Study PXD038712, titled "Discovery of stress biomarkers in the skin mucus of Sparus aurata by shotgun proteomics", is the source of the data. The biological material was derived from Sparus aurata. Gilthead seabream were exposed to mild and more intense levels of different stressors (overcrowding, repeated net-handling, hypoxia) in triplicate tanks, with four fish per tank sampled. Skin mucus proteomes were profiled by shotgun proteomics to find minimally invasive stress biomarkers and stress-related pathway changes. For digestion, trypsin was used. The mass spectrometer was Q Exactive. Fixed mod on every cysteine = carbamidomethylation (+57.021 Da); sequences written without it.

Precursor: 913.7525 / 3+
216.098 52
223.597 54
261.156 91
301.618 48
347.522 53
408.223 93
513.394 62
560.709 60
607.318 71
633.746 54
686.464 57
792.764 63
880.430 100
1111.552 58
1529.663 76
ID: IFDKPDFADDYSNTMVSWAQFNK
Probability: 0.60
Close rivals: other, 0.40
Peak assignments: 408.22 y3, 607.32 y5, 880.43 y7, 261.16 b2